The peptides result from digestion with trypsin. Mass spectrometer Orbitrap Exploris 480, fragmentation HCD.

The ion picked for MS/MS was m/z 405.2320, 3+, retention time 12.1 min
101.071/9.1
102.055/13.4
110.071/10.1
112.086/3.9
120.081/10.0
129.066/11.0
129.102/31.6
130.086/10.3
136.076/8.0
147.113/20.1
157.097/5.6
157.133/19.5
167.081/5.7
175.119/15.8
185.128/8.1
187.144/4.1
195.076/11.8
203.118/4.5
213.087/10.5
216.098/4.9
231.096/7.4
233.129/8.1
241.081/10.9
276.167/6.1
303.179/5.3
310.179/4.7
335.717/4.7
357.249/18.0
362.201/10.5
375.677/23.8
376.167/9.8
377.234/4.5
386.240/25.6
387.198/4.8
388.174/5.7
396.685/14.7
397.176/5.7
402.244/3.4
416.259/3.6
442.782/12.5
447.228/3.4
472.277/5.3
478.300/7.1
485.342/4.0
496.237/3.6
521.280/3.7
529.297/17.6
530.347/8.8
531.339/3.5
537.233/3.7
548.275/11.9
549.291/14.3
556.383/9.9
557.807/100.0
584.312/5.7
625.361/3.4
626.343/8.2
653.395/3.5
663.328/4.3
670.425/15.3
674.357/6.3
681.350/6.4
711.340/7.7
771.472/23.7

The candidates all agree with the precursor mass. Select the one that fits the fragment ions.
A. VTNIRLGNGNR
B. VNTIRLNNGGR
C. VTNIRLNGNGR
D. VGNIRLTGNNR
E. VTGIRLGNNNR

Which one? D, VGNIRLTGNNR.

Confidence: very high, 99%
Ion assignments: 557.807 is y10++, 129.102 is a2, 529.297 is y9++, 175.119 is y1, 549.291 is y10-NH3++, 674.357 is y6, 157.097 is b2, 472.277 is y8++, 112.086 is immonium R-NH3